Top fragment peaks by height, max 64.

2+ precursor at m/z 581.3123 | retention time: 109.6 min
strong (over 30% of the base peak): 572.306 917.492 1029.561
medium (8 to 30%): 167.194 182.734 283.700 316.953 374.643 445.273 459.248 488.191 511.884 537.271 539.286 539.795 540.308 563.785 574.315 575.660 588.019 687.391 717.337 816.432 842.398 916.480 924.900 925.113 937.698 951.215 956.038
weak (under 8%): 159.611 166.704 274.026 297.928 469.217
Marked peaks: 445.273 = y4; 574.315 = y5; 687.391 = y6; 816.432 = y7; 917.492 = y8; 459.248 = y8++; 717.337 = b6; 916.480 = b8; 1029.561 = b9; 572.306 = precursor-H2O++
First choice: MLTELEKALN [99%]
PTMs: none
Chemical formula: C50H88N12O17S
Calculated monoisotopic mass: 1160.6111 Da
Precursor error: -0.9 ppm
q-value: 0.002
Taxon: Homo sapiens
Neutral mass: 1160.610 Da
Stretches of unproven order: M1-L2, K7-A8

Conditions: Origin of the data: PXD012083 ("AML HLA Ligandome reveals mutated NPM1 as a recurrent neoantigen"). The sample material stems from Homo sapiens. The sample: material: peripheral blood mononuclear cells; clinical group: acute myeloid leukemia; extract: HLA-bound peptides (immunoprecipitation). The peptides were not produced by a protease digestion step. Fragmented by CID.